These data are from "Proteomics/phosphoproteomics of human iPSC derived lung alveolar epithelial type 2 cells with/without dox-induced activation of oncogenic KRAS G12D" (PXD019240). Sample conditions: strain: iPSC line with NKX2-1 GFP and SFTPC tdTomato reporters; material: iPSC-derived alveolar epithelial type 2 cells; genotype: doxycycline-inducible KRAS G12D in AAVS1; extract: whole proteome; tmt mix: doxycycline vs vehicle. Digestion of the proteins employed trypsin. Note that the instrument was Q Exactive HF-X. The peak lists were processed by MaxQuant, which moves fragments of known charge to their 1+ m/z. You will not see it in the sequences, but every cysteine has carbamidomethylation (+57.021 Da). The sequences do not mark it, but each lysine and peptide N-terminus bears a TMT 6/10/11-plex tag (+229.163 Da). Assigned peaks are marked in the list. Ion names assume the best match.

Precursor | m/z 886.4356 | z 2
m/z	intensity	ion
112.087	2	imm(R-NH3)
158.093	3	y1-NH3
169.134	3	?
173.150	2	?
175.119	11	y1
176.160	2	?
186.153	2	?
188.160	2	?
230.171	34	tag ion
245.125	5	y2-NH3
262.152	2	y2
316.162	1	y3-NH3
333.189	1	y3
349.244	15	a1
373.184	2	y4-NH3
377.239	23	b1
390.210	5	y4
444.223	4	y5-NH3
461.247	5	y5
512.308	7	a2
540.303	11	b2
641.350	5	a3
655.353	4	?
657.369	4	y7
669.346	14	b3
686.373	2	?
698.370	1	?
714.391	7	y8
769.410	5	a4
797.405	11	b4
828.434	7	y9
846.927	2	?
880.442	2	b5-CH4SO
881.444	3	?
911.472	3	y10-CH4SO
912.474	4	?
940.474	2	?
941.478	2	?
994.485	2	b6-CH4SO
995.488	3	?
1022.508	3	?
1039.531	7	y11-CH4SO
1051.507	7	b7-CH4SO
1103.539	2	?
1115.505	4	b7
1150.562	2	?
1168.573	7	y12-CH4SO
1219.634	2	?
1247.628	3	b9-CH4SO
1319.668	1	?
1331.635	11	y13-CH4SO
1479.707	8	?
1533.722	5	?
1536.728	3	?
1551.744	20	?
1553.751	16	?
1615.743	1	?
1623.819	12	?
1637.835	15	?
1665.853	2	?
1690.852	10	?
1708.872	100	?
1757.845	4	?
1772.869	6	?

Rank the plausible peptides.
FYEQM[Oxidation]NGPVAGASR [secure, 99%]

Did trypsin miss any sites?
Zero.

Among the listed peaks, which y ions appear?
y1, y2, y3, y4, y5, y7, y8 and y9.

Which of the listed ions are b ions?
b1, b2, b3, b4 and b7.

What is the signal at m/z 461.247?
m/z 461.247: y5, the last 5 residues (AGASR), charge 1+.